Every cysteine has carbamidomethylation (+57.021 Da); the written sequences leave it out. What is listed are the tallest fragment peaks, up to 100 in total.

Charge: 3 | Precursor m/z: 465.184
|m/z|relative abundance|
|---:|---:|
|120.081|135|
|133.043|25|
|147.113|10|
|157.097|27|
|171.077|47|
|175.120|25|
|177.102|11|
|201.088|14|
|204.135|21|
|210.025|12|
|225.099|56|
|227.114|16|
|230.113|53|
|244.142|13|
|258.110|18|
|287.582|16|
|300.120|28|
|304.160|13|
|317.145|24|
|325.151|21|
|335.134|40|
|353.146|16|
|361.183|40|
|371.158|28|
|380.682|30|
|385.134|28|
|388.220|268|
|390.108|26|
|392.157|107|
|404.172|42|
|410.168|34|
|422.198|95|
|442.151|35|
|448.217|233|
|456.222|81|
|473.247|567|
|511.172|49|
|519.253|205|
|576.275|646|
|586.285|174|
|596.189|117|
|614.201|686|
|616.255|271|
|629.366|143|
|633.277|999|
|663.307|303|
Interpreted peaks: {"y2": 230.113, "y4": 473.247, "y5": 633.277, "y5(2+)": 317.145, "b2": 225.099, "b3": 385.134, "b4": 442.151, "b6": 614.201, "y4-NH3": 456.222, "y5-NH3": 616.255, "b6-H2O": 596.189, "SR internal": 244.142, "CGDG internal": 390.108, "CSR internal": 404.172, "imm. F": 120.081, "imm. C(cam)": 133.043}
Candidates:
* HSCGDGFCSRPN, probability 0.99
Modified residues: only the fixed ones
Elemental formula: C54H80N20O20S2
Monoisotopic mass: 1392.5299 Da
Share of listed intensity explained: 54%
Cleavage: one end was not made by the enzyme

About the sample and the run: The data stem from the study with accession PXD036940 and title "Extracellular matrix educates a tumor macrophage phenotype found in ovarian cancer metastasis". Source organism: Homo sapiens. Decellularized tissue sections; ECM enriched, solubilized in 8 M urea, reduced, alkylated, Lys-C and trypsin digested; label-free nanoUPLC-MS/MS (Orbitrap), Mascot search. Protein cleavage by trypsin. Recorded on Q Exactive.